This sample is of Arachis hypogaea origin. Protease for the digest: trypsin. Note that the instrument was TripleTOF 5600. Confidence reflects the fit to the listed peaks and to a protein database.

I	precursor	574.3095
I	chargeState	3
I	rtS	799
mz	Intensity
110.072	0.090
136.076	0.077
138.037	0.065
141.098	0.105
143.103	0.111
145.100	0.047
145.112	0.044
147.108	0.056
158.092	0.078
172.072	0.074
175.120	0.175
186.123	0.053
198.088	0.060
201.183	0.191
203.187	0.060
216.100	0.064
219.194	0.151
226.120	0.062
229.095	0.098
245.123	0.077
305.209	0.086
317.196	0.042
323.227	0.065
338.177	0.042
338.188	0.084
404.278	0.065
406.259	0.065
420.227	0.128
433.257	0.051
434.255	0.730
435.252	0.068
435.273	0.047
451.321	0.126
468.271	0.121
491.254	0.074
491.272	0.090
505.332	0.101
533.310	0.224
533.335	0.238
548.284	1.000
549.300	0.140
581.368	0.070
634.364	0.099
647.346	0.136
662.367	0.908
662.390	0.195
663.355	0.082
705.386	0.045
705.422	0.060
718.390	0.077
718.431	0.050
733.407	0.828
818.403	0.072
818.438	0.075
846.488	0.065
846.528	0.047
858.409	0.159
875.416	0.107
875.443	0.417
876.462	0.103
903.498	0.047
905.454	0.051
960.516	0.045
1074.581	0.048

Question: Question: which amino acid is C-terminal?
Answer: R, that is, arginine.

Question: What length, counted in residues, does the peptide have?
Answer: Its length is 15 residues.

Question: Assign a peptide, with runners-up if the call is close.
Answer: [iTRAQ8plex]-EVEAIGGNVGASASR (prob. 99%)

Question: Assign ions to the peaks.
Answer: y1-NH3 = 158.092, int. GN = 172.072, y1 = 175.120, int. GAS-H2O = 198.088, int. GAS = 216.100, int. GGN = 229.095, y2-NH3 = 245.123, a1 = 406.259, y4 = 420.227, b1 = 434.255, y5 = 491.254, a2 = 505.332, y6 = 548.284, a3 = 634.364, y7 = 647.346, b3 = 662.367, b4 = 733.407, y9 = 818.403, b5 = 846.488, y10-NH3 = 858.409, y10 = 875.443, b6 = 903.498, b7 = 960.516, b8 = 1074.581

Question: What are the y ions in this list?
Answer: y1, y4, y5, y6, y7, y9 and y10.